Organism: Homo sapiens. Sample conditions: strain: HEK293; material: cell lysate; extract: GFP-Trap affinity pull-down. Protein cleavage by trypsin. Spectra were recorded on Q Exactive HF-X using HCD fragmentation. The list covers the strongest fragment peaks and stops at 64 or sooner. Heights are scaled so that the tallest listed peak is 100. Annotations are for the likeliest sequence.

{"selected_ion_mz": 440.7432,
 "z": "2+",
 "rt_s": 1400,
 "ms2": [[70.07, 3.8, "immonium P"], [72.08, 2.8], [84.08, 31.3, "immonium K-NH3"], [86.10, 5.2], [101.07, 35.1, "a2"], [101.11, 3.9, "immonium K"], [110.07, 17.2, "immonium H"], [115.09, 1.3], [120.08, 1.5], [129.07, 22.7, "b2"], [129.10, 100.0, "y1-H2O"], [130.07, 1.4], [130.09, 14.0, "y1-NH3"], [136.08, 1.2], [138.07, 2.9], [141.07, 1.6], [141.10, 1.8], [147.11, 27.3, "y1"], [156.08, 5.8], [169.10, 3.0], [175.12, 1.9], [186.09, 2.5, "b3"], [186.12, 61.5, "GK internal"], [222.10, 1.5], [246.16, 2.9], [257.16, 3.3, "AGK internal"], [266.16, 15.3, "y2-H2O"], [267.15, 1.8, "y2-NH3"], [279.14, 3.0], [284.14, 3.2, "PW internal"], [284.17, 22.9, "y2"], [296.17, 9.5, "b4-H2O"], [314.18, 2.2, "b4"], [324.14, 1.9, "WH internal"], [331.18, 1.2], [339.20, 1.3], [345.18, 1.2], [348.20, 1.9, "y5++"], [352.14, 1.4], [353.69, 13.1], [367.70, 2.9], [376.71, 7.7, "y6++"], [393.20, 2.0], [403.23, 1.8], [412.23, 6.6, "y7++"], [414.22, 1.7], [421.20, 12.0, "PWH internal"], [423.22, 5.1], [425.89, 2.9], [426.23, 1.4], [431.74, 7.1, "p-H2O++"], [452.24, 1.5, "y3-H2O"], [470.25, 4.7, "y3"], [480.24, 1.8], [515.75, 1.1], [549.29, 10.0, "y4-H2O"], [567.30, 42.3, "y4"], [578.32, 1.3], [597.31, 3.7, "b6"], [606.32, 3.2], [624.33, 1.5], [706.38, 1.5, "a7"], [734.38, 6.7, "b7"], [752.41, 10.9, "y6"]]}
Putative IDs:
1. GAGKPWHK [near certain]
Modified residues: none
Chemical formula: C41H61N13O9
Theoretical neutral mass: 879.4715 Da
Backbone bonds with an ion: 7 of 7
Organism: Homo sapiens
Measured neutral mass: 879.472 Da
Stretches of unproven order: none